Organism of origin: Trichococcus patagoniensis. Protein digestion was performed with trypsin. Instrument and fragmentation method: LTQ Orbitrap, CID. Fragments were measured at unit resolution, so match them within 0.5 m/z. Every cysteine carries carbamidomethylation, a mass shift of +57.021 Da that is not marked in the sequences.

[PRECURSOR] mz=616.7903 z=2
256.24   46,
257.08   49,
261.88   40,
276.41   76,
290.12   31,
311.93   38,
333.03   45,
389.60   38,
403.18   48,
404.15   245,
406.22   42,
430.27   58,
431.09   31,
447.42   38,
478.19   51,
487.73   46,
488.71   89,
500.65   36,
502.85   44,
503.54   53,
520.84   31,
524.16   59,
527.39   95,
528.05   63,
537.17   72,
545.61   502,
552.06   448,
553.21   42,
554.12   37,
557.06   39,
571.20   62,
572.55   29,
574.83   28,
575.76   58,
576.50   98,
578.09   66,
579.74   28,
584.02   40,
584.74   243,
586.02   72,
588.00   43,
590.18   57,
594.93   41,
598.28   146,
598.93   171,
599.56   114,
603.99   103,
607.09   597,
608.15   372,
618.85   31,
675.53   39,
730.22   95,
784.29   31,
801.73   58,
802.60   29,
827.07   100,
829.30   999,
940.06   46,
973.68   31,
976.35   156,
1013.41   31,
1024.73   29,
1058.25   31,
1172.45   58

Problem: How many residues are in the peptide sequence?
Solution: Peptide length = 11 residues.

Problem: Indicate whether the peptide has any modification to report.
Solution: Yes; oxidation on M4.

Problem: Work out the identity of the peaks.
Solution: y7 = 829.30; y8 = 976.35; y8^2 = 488.71; y9^2 = 545.61; b3 = 257.08; b4 = 404.15; b7 = 730.22; b6-17 = 598.28

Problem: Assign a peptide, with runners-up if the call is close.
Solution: AANM(ox)PNDNITR
Confidence: 99%